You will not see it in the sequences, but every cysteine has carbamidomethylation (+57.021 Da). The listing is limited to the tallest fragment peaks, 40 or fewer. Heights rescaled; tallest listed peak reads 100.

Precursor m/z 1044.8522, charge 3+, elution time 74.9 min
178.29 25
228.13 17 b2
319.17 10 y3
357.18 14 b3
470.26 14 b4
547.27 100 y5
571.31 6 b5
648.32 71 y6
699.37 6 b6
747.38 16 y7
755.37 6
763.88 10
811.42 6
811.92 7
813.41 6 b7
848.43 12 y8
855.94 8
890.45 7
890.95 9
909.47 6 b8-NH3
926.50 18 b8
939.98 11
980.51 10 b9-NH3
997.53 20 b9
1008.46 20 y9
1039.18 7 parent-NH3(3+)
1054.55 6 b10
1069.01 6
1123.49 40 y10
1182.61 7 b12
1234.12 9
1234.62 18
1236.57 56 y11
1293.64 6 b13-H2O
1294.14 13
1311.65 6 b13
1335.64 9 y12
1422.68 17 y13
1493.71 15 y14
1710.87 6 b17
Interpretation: NLEITQNLAGGAENTLASVLDCTVTPMGSR [99%]
Chemical formula: C129H218N38O48S2
Calculated mass: 3131.5227 Da
Share of listed intensity explained: 80%
Bonds covered: 22 of 29
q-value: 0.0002
From protein: DNA mismatch repair protein MutS (mutS, Q9S6P8)
Organism: Escherichia coli

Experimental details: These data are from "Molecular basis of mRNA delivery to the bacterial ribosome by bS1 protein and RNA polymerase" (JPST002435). The biological material was derived from Escherichia coli. Conditions of this sample: fraction: peptide SEC fraction 6. Digested with trypsin. Tandem mass spectra were obtained on Orbitrap Fusion Lumos by means of HCD fragmentation.